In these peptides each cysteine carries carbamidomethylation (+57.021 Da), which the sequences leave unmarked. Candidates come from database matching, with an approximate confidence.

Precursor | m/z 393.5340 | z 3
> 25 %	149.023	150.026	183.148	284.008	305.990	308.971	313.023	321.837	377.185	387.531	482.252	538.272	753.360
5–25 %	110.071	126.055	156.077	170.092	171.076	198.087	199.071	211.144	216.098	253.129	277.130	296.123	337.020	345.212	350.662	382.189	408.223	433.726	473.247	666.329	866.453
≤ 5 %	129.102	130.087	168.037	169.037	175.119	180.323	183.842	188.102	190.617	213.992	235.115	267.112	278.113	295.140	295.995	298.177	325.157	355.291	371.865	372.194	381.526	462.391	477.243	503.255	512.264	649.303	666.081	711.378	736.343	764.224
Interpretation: QSPLSQERPH (0.99)
PTMs: none | Calculated mass: 1177.5840 Da | Mass error: -3.2 ppm | Explained intensity: 47% | Backbone bonds with an ion: 7 of 9 | Protein match: NFAT activation molecule 1 (NFAM1, Q8NET5) | Observed mass: 1177.580 Da
Fragment annotation: 156.077 = y1+; 253.129 = y2+; 538.272 = y4+; 666.329 = y5+; 753.360 = y6+; 377.185 = y6++; 866.453 = y7+; 433.726 = y7++; 482.252 = y8++; 321.837 = y8+++; 216.098 = b2+; 512.264 = b9++; 649.303 = y5-NH3+; 325.157 = y5-NH3++; 736.343 = y6-NH3+; 473.247 = y8-H2O++; 198.087 = b2-H2O+; 199.071 = b2-NH3+; 295.140 = b3-H2O+; 296.123 = b3-NH3+; 408.223 = b4-H2O+; 503.255 = b9-H2O++; 188.102 = a2+; 387.531 = parent-H2O+++; 298.177 = int(SPL); 711.378 = int(PLSQER); 110.071 = immonium H

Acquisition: The sample material stems from Homo sapiens. The peptide ions were fragmented by HCD.